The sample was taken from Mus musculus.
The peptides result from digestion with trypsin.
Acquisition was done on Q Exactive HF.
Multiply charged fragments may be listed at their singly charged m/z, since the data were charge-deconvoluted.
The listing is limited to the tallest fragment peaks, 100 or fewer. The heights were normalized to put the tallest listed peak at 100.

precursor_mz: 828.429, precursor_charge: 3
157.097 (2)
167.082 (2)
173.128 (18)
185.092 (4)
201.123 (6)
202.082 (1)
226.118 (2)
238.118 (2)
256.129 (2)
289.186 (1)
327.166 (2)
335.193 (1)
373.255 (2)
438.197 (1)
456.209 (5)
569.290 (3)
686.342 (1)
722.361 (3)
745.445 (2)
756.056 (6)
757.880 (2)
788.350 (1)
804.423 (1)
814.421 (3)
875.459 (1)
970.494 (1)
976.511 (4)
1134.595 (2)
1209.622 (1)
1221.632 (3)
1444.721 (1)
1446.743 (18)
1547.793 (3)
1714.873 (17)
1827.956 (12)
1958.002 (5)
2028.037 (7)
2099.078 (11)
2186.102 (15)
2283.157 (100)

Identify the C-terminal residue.
Lysine, symbol K.

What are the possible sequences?
TVPSAAEISLASAATHTATTQGQAAK
Estimated probability: 99%

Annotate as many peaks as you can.
289.186 -> y3, 804.423 -> y8, 875.459 -> y9, 976.511 -> y10, 722.361 -> y15^2, 757.880 -> y16^2, 814.421 -> y17^2, 1714.873 -> y18, 1827.956 -> y19, 2028.037 -> y21, 2099.078 -> y22, 2186.102 -> y23, 2283.157 -> y24, 201.123 -> b2, 686.342 -> y7-17, 970.494 -> y20-17^2, 173.128 -> a2, 157.097 -> int. PS-28, 167.082 -> int. PS-18, 185.092 -> int. PS, 238.118 -> int. PSA-18, 256.129 -> int. PSA, 327.166 -> int. PSAA, 456.209 -> int. PSAAE, 569.290 -> int. PSAAEI

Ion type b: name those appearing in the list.
b2.

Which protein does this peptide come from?
Melanoma-associated antigen D1 (Tro, Q99PW2), residues 189 to 214.